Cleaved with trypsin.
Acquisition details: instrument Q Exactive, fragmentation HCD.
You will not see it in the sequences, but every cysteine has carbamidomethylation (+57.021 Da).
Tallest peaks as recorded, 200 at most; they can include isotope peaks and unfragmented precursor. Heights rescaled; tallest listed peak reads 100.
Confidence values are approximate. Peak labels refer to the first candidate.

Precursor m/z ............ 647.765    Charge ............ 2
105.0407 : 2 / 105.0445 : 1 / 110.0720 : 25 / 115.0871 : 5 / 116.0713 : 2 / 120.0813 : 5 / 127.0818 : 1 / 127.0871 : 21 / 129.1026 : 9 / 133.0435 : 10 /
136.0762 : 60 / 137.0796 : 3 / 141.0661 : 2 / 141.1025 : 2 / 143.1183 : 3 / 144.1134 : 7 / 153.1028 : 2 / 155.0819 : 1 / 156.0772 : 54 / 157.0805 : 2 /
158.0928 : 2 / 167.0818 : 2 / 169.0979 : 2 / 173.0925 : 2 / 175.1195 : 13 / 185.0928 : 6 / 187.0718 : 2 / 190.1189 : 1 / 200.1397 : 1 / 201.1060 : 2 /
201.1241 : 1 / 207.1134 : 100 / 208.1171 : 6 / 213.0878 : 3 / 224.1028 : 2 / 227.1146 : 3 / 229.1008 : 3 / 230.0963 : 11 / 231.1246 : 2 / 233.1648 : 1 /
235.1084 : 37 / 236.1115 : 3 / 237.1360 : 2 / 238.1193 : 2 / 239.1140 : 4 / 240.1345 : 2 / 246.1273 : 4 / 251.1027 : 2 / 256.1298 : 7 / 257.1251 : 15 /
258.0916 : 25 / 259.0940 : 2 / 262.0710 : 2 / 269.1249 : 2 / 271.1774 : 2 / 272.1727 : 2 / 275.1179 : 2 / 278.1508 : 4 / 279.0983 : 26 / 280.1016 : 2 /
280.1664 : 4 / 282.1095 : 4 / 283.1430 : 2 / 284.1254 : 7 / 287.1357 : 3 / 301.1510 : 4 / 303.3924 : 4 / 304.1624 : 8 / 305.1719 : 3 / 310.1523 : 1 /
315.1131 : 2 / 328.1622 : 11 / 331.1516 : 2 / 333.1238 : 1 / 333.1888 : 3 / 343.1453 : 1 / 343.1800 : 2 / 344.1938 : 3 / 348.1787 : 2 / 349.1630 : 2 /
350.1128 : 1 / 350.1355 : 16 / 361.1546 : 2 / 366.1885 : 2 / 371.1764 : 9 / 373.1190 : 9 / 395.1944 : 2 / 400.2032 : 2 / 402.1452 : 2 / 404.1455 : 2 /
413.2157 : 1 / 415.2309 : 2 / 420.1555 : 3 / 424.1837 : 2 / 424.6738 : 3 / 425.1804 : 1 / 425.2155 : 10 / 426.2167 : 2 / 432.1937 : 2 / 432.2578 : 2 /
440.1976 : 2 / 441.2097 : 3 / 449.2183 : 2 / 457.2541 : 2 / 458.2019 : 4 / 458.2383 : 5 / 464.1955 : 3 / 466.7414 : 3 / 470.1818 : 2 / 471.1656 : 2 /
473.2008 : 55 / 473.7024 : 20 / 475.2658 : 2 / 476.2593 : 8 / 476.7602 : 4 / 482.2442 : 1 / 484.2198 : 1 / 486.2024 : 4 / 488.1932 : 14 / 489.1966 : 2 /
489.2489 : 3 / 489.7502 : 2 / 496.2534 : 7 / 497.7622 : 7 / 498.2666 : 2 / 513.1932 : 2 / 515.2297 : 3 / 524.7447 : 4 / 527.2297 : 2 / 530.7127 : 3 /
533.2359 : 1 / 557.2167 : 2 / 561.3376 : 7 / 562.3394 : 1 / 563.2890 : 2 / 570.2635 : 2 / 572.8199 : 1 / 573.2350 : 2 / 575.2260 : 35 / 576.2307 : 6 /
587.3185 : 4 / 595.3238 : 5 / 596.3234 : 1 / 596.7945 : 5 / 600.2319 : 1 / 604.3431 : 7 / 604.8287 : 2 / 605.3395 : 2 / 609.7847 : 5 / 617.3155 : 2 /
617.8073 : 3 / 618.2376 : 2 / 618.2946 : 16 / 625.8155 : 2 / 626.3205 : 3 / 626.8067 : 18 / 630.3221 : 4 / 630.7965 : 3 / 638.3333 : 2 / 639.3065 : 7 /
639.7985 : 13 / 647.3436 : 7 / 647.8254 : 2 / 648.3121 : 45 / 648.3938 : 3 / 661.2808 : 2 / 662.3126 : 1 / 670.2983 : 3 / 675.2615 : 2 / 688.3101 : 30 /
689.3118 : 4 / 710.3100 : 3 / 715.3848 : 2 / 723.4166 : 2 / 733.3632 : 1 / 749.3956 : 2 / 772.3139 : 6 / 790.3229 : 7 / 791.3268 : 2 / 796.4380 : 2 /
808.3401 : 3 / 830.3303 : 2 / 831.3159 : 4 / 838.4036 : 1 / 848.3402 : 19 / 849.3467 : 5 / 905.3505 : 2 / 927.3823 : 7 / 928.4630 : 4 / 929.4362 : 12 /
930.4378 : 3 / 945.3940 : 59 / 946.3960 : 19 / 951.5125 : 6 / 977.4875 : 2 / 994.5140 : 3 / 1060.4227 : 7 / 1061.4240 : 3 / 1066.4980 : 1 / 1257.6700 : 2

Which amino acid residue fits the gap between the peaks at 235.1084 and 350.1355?
For a gap of 115.0271, the match is aspartate (D), with residue mass 115.0269.

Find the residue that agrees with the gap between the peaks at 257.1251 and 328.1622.
The gap is 71.0371, which matches alanine (A), residue mass 71.0371.

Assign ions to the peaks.
y1 156.0772
y2 257.1251
y3 328.1622
y4 488.1932
y5 575.2260
y6 688.3101
y7 848.3402
y7²⁺ 424.6738
y8 945.3940
y8²⁺ 473.2008
y9 1060.4227
y9²⁺ 530.7127
b2 235.1084
b3 350.1355
y2-H2O 239.1140
y3-H2O 310.1523
y4-H2O 470.1818
y5-H2O 557.2167
y6-H2O 670.2983
y7-H2O 830.3303
y8-H2O 927.3823
y8-H2O²⁺ 464.1955
a2 207.1134
internal AT-H2O 155.0819
internal AT 173.0925
internal DP-CO 185.0928
internal LS 201.1241
internal DP 213.0878
internal PC-CO 230.0963
internal YD-CO 251.1027
internal PC 258.0916
internal YD 279.0983
internal CAT-H2O 315.1131
internal CAT 333.1238
internal CLS-H2O 343.1453
internal CLS 361.1546
internal PCL 371.1764
internal DPC 373.1190
internal SCAT 420.1555
internal LSCA 432.1937
internal DPCL 486.2024
internal PCLSC 618.2376
immonium H 110.0720
immonium C(cam) 133.0435
immonium Y 136.0762
immonium Y M+1 137.0796
y1 M+1 157.0805
a2 M+1 208.1171
b2 M+1 236.1115
internal PC M+1 259.0940
internal YD M+1 280.1016
y8²⁺ M+1 473.7024
y4 M+1 489.1966
y5 M+1 576.2307
y6 M+1 689.3118
y7 M+1 849.3467
y8 M+1 946.3960
y9 M+1 1061.4240

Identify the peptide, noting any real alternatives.
AYDPCLSCATH (99%)

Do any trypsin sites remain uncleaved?
Missed cleavages: none.

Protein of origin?
F420-non-reducing hydrogenase large subunit (HNP85_000520, A0A8T4CLH4), residues 438 to 448 (not unique: other genes encoding it, 9).